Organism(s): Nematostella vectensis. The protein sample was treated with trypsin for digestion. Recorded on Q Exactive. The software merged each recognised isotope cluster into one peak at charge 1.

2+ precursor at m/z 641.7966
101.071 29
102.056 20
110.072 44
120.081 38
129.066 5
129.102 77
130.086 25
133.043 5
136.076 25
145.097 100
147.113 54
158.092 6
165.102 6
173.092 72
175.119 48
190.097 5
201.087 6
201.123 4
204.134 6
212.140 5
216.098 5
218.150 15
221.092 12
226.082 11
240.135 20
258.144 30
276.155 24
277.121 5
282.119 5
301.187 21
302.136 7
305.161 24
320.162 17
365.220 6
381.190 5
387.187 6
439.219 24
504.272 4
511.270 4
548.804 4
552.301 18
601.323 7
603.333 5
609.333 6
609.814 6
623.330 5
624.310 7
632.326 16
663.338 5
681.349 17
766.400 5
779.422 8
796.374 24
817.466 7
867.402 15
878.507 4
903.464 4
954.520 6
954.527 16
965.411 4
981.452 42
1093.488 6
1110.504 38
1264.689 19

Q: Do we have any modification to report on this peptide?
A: No.

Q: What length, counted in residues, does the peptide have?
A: The peptide has 11 residues.

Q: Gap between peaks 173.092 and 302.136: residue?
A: Measured gap 129.044 versus residue mass 129.043: a match to glutamate (E).

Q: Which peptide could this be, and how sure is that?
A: TAENADELYEK (0.99)

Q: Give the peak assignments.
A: y1 +K at 147.113; y2 +E at 276.155; y3 +Y at 439.219; y4 +L at 552.301; y5 +E at 681.349; y6 +D at 796.374; y7 +A at 867.402; y8 +N at 981.452; y9 +E at 1110.504; b2 +TA at 173.092; b3 +E at 302.136; y1-H2O at 129.102; y1-NH3 at 130.086; y2-H2O at 258.144; y5-H2O at 663.338; a2 at 145.097; AE internal at 201.087; imm. E at 102.056; imm. Y at 136.076

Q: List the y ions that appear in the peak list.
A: y1, y2, y3, y4, y5, y6, y7, y8 and y9.